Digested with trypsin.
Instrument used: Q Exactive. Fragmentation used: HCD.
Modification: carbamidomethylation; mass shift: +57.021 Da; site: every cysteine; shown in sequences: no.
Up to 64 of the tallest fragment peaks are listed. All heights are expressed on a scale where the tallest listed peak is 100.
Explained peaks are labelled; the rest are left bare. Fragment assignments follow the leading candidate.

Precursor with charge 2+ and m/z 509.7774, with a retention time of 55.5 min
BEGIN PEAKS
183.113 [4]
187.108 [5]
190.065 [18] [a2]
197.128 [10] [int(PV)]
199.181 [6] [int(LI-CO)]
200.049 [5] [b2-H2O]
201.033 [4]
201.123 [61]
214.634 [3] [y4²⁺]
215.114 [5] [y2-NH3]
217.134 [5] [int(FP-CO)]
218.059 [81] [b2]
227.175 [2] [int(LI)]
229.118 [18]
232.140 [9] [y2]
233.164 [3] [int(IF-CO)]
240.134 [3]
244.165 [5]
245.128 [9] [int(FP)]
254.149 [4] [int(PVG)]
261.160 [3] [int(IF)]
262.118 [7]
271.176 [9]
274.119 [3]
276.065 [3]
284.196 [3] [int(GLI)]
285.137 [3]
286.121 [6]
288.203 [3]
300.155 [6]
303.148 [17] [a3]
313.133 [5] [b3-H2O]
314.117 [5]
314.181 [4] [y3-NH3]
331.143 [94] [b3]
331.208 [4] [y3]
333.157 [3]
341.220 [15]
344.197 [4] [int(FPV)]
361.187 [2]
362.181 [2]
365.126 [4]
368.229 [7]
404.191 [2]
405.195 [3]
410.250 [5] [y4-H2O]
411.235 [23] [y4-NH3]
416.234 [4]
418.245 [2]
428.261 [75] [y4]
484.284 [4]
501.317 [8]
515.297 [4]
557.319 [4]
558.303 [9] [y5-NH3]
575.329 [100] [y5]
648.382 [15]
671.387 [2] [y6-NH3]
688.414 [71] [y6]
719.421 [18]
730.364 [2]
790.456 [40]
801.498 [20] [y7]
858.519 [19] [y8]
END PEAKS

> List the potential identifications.
* CGLIFPVGR (confidence 0.99)
Likely interfering peptide: DIAAFNVIR, charge 2, m/z 509.79; its peaks: b2 229.118, y2 288.203, b3 300.155, y4 501.317, y5 648.382, y6 719.421, y7 790.456